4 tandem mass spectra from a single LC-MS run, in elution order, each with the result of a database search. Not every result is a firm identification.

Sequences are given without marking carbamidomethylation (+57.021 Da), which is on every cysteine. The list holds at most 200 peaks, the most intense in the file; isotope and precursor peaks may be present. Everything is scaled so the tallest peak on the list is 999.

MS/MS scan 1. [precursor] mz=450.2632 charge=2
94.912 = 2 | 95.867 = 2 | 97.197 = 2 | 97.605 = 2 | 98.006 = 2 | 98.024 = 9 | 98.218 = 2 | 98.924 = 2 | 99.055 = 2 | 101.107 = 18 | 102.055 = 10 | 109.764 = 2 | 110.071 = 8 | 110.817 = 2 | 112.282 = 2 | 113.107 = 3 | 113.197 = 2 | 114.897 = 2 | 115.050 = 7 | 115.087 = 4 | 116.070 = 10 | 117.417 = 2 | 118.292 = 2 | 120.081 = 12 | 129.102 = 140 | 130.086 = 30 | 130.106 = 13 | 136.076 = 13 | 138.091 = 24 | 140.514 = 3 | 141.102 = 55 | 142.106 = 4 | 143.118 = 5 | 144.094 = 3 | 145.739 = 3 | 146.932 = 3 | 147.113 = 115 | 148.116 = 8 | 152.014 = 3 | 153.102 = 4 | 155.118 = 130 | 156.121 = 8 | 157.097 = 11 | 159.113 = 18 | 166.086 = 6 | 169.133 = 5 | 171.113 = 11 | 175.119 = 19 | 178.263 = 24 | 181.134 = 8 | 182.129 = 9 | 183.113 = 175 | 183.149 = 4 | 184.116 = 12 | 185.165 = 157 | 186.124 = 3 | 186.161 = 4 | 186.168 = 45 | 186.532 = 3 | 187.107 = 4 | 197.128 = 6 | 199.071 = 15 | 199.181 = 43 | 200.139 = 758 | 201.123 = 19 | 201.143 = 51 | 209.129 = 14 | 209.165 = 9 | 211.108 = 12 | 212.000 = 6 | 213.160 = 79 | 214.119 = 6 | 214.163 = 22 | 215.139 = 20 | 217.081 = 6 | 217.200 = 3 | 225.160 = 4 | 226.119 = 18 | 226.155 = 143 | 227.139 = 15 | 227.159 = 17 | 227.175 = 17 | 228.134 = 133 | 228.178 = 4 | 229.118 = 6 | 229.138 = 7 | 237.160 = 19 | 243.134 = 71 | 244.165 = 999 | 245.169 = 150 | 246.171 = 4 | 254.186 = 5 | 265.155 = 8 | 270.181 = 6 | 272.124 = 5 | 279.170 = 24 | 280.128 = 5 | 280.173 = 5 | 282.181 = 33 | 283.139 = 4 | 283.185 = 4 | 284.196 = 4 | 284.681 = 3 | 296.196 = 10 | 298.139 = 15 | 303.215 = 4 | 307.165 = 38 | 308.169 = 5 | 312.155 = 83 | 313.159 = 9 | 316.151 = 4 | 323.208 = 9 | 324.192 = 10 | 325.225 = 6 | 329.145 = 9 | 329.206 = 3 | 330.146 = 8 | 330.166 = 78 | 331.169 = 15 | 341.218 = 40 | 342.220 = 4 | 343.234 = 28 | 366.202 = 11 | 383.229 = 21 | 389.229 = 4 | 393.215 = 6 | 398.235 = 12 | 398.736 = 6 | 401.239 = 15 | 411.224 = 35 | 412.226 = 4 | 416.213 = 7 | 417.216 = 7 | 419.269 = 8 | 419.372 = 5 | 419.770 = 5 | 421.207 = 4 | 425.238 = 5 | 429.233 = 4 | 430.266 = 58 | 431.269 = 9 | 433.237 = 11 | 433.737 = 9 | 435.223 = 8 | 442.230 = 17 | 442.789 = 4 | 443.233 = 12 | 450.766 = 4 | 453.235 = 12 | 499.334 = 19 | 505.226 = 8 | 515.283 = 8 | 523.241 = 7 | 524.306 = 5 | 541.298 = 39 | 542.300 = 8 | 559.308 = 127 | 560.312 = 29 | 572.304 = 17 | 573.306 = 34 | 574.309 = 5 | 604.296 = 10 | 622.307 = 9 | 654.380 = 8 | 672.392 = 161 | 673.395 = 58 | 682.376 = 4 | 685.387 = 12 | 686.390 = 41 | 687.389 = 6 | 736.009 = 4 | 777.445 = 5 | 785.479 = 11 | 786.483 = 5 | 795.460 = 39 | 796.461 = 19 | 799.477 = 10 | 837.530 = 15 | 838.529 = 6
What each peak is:
244.165,y_2
200.139,a_2
183.113,int TV-H2O
672.392,y_6
245.169,y_2 isotope
226.155,y_2-H2O
129.102,y_1-H2O
228.134,b_2
559.308,y_5
147.113,y_1
312.155,int LDT-H2O
330.166,int LDT
673.395,y_6 isotope
201.143,a_2 isotope
199.181,int LL-CO
341.218,b_3
541.298,y_5-H2O
130.086,y_1-NH3
560.312,y_5 isotope
343.234,y_3
201.123,int TV
101.107,imm K
227.175,int LL
227.159,y_2-H2O isotope
331.169,int LDT isotope
227.139,y_2-NH3
199.071,int DT-H2O
298.139,int DTV-H2O
130.106,y_1-H2O isotope
211.108,b_2-NH3
184.116,int TV-H2O isotope
785.479,y_7
324.192,b_3-NH3
323.208,b_3-H2O
313.159,int LDT-H2O isotope
148.116,y_1 isotope
654.380,y_6-H2O
542.300,y_5-H2O isotope
229.138,b_2 isotope
197.128,int VP
229.118,int LD
217.081,int DT
325.225,y_3-H2O
786.483,y_7 isotope
169.133,int VP-CO
316.151,int DTV
246.171,y_2 2nd isotope
429.233,int LDTV
228.178,int LL isotope
342.220,b_3 isotope
Call: NLLDTVPK
Assignment confidence: tentative
Other possibilities: NLLDTPVK (doubtful)
Two adjacent residues could be the other way round.

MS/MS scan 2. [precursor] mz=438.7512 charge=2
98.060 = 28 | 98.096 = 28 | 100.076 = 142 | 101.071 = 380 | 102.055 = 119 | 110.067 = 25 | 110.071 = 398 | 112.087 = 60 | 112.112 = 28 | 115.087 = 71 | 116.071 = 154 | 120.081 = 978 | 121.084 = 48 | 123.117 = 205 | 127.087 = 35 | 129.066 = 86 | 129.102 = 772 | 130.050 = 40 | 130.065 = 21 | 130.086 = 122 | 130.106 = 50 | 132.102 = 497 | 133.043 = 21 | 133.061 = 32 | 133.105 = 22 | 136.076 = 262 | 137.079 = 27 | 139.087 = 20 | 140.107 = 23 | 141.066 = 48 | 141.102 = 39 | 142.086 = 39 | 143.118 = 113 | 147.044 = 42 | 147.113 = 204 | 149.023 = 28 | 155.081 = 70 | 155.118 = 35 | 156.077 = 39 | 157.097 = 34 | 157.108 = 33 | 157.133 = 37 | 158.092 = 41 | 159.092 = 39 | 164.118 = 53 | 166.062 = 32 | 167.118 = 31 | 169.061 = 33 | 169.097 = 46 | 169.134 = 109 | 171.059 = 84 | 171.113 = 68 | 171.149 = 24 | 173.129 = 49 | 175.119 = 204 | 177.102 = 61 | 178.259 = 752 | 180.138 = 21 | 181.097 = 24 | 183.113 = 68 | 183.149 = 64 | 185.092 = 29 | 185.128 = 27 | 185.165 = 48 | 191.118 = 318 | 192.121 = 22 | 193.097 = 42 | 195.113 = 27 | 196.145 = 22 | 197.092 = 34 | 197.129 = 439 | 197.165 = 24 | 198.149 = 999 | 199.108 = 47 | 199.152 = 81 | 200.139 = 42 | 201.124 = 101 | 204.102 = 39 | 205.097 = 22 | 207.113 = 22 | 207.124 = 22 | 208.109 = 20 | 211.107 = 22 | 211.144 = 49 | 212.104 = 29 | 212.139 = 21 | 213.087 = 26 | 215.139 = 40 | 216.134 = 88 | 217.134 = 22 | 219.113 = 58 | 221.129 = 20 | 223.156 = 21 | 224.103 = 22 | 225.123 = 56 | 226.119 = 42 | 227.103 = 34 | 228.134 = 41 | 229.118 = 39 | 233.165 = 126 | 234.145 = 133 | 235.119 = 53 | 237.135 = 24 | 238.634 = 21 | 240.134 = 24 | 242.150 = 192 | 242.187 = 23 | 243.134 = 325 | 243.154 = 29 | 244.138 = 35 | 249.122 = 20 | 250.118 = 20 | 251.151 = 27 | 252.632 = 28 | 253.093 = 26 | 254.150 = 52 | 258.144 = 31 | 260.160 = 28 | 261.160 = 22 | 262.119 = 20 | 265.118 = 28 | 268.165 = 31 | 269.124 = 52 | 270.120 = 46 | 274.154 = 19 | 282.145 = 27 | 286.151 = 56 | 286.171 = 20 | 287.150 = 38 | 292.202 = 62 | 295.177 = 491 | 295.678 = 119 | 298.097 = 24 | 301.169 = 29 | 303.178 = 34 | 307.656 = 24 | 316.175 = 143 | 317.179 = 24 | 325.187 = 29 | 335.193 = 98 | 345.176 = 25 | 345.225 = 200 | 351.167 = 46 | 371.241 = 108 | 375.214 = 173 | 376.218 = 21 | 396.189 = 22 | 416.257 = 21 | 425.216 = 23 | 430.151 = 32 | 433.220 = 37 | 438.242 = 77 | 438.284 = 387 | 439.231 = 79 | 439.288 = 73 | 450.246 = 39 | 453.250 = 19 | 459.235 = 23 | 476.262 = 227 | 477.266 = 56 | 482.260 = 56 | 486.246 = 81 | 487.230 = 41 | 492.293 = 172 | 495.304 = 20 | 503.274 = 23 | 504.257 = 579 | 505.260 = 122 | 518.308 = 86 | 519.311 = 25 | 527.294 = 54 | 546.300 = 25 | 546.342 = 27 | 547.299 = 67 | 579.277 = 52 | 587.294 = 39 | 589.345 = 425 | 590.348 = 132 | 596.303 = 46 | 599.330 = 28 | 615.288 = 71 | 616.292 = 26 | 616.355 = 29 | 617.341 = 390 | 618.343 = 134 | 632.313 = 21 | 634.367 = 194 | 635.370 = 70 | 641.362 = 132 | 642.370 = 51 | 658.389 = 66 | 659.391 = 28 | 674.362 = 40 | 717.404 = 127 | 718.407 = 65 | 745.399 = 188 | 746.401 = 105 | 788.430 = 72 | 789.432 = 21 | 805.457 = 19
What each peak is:
120.081,imm F
504.257,b_4
132.102,y_1
589.345,a_5
617.341,b_5
101.071,imm Q
243.134,y_2-NH3
191.118,a_2
476.262,a_4
242.150,y_2-H2O
745.399,b_6
375.214,b_3
618.343,b_5 isotope
590.348,a_5 isotope
641.362,y_5-NH3
717.404,a_6
505.260,b_4 isotope
102.055,imm E
746.401,b_6 isotope
486.246,b_4-H2O
788.430,y_6-NH3
658.389,y_5
718.407,a_6 isotope
112.087,imm R-NH3
219.113,b_2
477.266,a_4 isotope
527.294,int REIQ
642.370,y_5-NH3 isotope
121.084,imm F isotope
487.230,b_4-NH3
433.220,int FRE
244.138,y_2-NH3 isotope
243.154,y_2-H2O isotope
252.632,b_4++
659.391,y_5 isotope
260.160,y_2
599.330,b_5-H2O
546.300,int FREI
133.105,y_1 isotope
192.121,a_2 isotope
789.432,y_6-NH3 isotope
376.218,b_3 isotope
805.457,y_6
Call: AFREIQL
Assignment confidence: fairly confident
Other possibilities: none close

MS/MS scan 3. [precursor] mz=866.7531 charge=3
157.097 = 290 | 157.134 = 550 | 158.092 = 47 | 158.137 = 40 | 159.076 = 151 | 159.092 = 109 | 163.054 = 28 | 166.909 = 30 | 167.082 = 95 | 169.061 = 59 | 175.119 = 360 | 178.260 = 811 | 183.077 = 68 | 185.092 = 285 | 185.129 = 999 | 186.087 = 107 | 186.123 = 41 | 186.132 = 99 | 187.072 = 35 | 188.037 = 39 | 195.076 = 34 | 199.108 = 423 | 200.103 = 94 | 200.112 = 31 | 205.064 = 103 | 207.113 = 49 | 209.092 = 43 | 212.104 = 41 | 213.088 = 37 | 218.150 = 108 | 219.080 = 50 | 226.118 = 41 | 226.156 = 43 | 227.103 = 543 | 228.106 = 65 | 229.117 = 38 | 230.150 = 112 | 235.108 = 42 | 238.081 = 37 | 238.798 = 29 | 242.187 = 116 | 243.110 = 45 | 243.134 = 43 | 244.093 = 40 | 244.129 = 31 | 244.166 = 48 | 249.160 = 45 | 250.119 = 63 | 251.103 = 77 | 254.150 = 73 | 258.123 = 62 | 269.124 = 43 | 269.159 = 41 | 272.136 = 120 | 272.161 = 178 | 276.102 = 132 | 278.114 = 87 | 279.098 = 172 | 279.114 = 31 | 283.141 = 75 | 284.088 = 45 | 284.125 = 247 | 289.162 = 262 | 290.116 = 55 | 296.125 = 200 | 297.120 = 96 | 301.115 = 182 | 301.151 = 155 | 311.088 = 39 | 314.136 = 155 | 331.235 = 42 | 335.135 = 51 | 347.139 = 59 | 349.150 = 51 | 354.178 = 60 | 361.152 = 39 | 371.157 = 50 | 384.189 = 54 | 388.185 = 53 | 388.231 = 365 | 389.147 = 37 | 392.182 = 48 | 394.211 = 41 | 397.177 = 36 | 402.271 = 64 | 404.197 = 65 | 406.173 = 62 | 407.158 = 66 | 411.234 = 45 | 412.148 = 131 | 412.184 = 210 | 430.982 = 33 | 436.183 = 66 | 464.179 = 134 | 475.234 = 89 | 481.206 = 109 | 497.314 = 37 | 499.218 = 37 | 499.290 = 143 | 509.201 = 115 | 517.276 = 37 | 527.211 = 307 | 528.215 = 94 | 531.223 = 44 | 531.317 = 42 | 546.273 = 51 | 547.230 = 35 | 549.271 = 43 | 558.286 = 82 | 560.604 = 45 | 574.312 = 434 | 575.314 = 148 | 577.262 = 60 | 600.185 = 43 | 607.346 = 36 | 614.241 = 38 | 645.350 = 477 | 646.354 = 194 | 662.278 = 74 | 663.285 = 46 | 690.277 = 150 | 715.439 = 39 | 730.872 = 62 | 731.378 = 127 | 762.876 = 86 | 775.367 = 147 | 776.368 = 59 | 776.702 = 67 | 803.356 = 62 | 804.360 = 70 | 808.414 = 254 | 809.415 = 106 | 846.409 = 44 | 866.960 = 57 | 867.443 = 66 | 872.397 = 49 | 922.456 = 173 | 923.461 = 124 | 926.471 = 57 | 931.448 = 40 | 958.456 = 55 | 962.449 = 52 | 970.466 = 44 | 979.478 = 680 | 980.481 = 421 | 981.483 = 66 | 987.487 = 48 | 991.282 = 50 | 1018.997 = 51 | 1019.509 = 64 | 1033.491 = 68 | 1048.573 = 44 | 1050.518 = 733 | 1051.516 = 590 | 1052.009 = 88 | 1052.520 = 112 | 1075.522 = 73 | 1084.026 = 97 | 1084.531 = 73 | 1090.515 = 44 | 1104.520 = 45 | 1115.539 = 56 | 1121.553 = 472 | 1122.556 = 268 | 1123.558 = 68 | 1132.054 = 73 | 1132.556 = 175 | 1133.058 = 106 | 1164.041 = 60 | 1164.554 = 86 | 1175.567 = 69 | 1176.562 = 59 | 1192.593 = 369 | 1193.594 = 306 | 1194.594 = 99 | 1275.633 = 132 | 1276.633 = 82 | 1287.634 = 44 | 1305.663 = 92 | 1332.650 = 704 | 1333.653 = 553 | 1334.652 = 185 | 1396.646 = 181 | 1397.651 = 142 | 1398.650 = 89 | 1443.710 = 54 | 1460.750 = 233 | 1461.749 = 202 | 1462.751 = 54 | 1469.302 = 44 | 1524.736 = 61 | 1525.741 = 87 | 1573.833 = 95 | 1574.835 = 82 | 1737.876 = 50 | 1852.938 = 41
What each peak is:
185.129,b_2
1050.518,y_9
1332.650,y_13-CH4SO
979.478,y_8
1051.516,y_9 isotope
1333.653,y_13-CH4SO isotope
157.134,a_2
227.103,int PE
645.350,y_5
1121.553,y_10
574.312,y_4
199.108,int PE-CO
980.481,y_8 isotope
1192.593,y_11
388.231,y_3
175.119,y_1
527.211,int PEGQD
1193.594,y_11 isotope
157.097,int SP-CO
185.092,int SP
1122.556,y_10 isotope
289.162,y_2
808.414,y_6
284.125,int PEG
1460.750,y_14-CH4SO
412.184,int PEGQ
1461.749,y_14-CH4SO isotope
296.125,int SPE-H2O
646.354,y_5 isotope
1334.652,y_13-CH4SO 2nd isotope
301.115,int GQD
1396.646,y_13
272.161,b_3
1132.556,y_21-CH4SO++ isotope
922.456,y_7
279.098,int DY
314.136,int SPE
159.076,int AS
690.277,int PEGQDY
575.314,y_4 isotope
1397.651,y_13 isotope
464.179,int GQDY
276.102,int GM[Oxidation]A
1275.633,y_12-CH4SO
923.461,y_7 isotope
272.136,y_2-NH3
242.187,int LK
1052.520,y_9 2nd isotope
159.092,imm W
186.087,int GQ
809.415,y_6 isotope
1133.058,y_21-CH4SO++ 2nd isotope
205.064,int GM[Oxidation]
186.132,b_2 isotope
1194.594,y_11 2nd isotope
1573.833,y_15-CH4SO
167.082,int SP-H2O
200.103,int AAG
528.215,int PEGQD isotope
1398.650,y_13 2nd isotope
1525.741,y_14 isotope
278.114,int NY
762.876,y_14++
1276.633,y_12-CH4SO isotope
1574.835,y_15-CH4SO isotope
251.103,int DY-CO
254.150,b_3-H2O
1132.054,y_21-CH4SO++
1175.567,y_11-NH3
1123.558,y_10 2nd isotope
1033.491,y_9-NH3
776.702,y_21+++ isotope
407.158,int QDY
981.483,y_8 2nd isotope
404.197,int KGM[Oxidation]A
228.106,int PE isotope
250.119,int NY-CO
730.872,y_14-CH4SO++
258.123,int AW
406.173,int AGNY
1524.736,y_14
1164.041,y_21++
347.139,int GM[Oxidation]AA
1176.562,y_11-NH3 isotope
169.061,int EG-H2O
776.368,y_21+++
290.116,int M[Oxidation]AA
958.456,y_17++
1462.751,y_14-CH4SO 2nd isotope
962.449,y_8-NH3
349.150,int NYA
335.135,int GNY
371.157,int SPEG
219.080,int M[Oxidation]A
207.113,int YA-CO
244.166,a_3
392.182,int DYL
158.092,y_1-NH3
243.110,int AGN
1104.520,y_10-NH3
209.092,int PE-H2O
235.108,int YA
186.123,int KG
158.137,a_2 isotope
244.093,int QD
187.072,int EG
200.112,int PE-CO isotope
Call: IASPEGQDYLKGM[Oxidation]AAAGNYAWVNR
Assignment confidence: confident
Other possibilities: none close

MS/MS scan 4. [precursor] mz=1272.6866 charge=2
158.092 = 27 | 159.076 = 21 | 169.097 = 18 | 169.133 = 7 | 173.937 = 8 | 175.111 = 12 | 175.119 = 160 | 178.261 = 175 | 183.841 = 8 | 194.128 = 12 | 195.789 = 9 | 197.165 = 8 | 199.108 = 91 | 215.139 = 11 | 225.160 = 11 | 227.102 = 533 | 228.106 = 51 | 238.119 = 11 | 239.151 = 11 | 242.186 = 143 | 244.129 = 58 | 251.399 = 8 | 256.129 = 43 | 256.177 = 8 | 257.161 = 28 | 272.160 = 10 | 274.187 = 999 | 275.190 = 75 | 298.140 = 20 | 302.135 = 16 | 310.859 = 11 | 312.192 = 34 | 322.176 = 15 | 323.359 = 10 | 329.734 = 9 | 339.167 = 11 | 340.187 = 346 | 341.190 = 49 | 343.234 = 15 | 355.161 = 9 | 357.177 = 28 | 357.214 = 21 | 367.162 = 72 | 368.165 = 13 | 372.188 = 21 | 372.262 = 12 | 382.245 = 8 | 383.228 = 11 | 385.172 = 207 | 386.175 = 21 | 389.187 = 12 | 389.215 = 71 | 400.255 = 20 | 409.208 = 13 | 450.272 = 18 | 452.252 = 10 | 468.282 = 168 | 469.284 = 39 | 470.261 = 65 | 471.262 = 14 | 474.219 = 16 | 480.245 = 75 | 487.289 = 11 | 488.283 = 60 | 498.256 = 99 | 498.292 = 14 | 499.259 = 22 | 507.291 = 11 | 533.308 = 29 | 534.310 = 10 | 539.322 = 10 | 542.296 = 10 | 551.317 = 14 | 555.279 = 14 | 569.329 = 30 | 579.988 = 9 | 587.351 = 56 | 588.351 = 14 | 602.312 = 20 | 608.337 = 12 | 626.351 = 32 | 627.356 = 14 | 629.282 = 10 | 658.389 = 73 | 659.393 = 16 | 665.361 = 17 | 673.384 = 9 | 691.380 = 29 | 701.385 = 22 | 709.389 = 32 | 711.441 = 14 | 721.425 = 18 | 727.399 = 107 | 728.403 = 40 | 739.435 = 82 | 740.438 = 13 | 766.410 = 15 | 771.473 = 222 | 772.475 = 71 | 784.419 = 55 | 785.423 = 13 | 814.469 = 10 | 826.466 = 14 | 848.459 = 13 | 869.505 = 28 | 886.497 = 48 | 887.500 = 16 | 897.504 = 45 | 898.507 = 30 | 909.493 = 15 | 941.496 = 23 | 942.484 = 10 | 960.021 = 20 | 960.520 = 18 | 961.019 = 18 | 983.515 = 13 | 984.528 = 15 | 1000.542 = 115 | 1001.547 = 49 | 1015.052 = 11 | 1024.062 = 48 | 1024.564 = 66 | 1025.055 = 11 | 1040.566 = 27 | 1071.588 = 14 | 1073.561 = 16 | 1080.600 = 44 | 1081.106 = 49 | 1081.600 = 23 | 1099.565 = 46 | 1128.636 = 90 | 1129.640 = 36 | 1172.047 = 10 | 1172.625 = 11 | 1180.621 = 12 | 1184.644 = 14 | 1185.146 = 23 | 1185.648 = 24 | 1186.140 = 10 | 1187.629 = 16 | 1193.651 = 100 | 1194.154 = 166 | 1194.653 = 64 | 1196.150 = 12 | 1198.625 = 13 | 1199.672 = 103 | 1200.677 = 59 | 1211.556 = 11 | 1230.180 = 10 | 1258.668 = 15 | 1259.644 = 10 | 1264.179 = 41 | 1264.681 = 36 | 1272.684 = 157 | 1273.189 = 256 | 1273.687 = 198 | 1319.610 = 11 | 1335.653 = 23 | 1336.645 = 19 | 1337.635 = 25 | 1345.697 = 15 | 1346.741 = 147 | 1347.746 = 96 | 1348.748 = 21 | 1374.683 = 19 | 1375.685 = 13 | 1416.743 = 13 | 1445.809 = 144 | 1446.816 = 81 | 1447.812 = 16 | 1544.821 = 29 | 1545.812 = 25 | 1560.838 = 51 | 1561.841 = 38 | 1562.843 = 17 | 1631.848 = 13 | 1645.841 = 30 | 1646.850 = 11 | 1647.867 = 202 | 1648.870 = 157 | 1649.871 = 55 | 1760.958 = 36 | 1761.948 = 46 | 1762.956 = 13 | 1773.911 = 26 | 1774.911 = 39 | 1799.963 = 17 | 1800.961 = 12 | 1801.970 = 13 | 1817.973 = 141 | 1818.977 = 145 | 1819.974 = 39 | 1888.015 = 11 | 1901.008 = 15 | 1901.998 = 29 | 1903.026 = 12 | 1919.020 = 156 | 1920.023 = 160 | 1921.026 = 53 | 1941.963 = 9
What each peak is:
274.187,y_2
227.102,int PE
340.187,int PEL
1273.189,prec++ isotope
771.473,y_7
385.172,b_4
1647.867,y_15
1273.687,prec++ 2nd isotope
468.282,int PELK
1194.154,y_22++ isotope
1920.023,y_18 isotope
175.119,y_1
1272.684,prec++
1648.870,y_15 isotope
1919.020,y_18
1346.741,y_12
1818.977,y_17 isotope
1445.809,y_13
242.186,int LK
1817.973,y_17
1000.542,y_9
727.399,b_7
1199.672,y_11
1193.651,y_22++
498.256,b_5
1347.746,y_12 isotope
199.108,int PE-CO
1128.636,y_10
1446.816,y_13 isotope
275.190,y_2 isotope
480.245,b_5-H2O
658.389,y_6
367.162,b_4-H2O
389.215,y_3
772.475,y_7 isotope
1024.564,y_19++ isotope
470.261,a_5
1194.653,y_22++ 2nd isotope
488.283,y_4
1200.677,y_11 isotope
587.351,y_5
1649.871,y_15 2nd isotope
784.419,b_8
1921.026,y_18 2nd isotope
228.106,int PE isotope
1560.838,y_14
341.190,int PEL isotope
1081.106,y_20++ isotope
1001.547,y_9 isotope
1024.062,y_19++
886.497,y_8
1099.565,b_11
1761.948,y_16 isotope
897.504,b_9
1080.600,y_20++
256.129,b_3
1264.179,prec-NH3++
728.403,b_7 isotope
469.284,int PELK isotope
1774.911,b_17 isotope
1819.974,y_17 2nd isotope
1561.841,y_14 isotope
1129.640,y_10 isotope
1264.681,prec-NH3++ isotope
1760.958,y_16
626.351,b_6
709.389,b_7-H2O
898.507,b_9 isotope
569.329,int PELKT
1901.998,y_18-NH3
1544.821,b_15
257.161,y_2-NH3
357.177,a_4
869.505,a_9
158.092,y_1-NH3
1773.911,b_17
1545.812,b_15 isotope
1185.648,y_22-NH3++ isotope
1081.600,y_20++ 2nd isotope
1185.146,y_22-NH3++
499.259,b_5 isotope
372.188,y_3-NH3
386.175,b_4 isotope
159.076,b_2
1348.748,y_12 2nd isotope
400.255,int LKTG
960.021,y_18++
298.140,int APE
960.520,y_18++ isotope
169.097,int AP
961.019,y_18++ 2nd isotope
665.361,y_12-NH3++
1562.843,y_14 2nd isotope
1799.963,y_17-H2O
1447.812,y_13 2nd isotope
302.135,int SDV
659.393,y_6 isotope
887.500,y_8 isotope
343.234,int LKT
1901.008,y_18-H2O
766.410,b_8-H2O
909.493,y_17++
984.528,b_10
322.176,int PEL-H2O
1345.697,b_13
627.356,b_6 isotope
471.262,a_5 isotope
1184.644,y_22-H2O++
588.351,y_5 isotope
1416.743,b_14
1801.970,y_17-H2O 2nd isotope
983.515,y_9-NH3
785.423,b_8 isotope
1762.956,y_16 2nd isotope
368.165,b_4-H2O isotope
1198.625,b_12
1180.621,b_12-H2O
608.337,b_6-H2O
1800.961,y_17-H2O isotope
238.119,b_3-H2O
1015.052,y_19-H2O++
1186.140,y_22-NH3++ 2nd isotope
272.160,int TGI
256.177,y_2-H2O
Call: SAPELKTGISDVFAKNDLAVVDVR
Assignment confidence: confident
Other possibilities: none close

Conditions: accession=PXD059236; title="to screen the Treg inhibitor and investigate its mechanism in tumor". The biological material was derived from Homo sapiens. 293T-RUNX1-Clu-Myc cells pretreated with MG132 (5 µM, 1 h), then Lac for 6 h; anti-RUNX1 or IgG immunoprecipitation, SDS-PAGE with silver staining, gel strips cut into 2 mm slices, in-gel digestion; Orbitrap Fusion Lumos LC-MS/MS. The peptides come from proteins digested with trypsin. The fragmentation method was HCD, and the measurements were made on Orbitrap Fusion Lumos.